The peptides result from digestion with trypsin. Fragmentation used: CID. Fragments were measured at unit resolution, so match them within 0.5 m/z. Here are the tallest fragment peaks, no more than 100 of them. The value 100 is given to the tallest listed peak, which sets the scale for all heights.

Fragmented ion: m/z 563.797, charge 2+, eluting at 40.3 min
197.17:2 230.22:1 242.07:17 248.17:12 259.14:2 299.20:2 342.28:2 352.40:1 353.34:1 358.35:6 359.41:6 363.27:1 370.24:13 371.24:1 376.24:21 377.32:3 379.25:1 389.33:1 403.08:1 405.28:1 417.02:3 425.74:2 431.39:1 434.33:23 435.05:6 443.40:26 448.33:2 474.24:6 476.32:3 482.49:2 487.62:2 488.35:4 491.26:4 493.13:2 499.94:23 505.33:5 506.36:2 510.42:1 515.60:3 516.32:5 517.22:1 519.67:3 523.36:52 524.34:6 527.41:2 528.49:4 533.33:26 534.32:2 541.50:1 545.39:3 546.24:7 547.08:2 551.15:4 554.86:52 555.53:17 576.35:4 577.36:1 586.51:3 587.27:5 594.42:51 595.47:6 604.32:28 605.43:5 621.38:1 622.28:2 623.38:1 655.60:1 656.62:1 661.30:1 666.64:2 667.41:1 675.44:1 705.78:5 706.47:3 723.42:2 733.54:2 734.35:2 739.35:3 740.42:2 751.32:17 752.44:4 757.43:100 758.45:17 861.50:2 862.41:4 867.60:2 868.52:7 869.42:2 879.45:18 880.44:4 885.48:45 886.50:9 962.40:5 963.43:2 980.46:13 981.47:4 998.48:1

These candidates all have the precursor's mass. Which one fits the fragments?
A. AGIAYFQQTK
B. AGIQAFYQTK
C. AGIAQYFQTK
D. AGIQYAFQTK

AGIQYAFQTK, labeled D. How many b and y ions does each candidate match? 13 for A, 14 for B, 13 for C and 18 for D.

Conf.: 0.99
What each peak is: 248.17 y2, 376.24 y3, 523.36 y4, 594.42 y5, 757.43 y6, 885.48 y7, 443.40 y7²⁺, 499.94 y8²⁺, 242.07 b3, 370.24 b4, 533.33 b5, 604.32 b6, 751.32 b7, 879.45 b8, 980.46 b9, 739.35 y6-H2O, 868.52 y7-NH3, 434.33 y7-H2O²⁺, 516.32 b5-NH3, 587.27 b6-NH3, 734.35 b7-NH3, 861.50 b8-H2O, 862.41 b8-NH3, 962.40 b9-H2O, 554.86 parent-H2O²⁺, 371.24 b4+i, 377.32 y3+i, 517.22 b5-NH3+i, 524.34 y4+i, 534.32 b5+i, 595.47 y5+i, 605.43 b6+i, 752.44 b7+i, 758.45 y6+i, 869.42 y7-NH3+i, 880.44 b8+i, 886.50 y7+i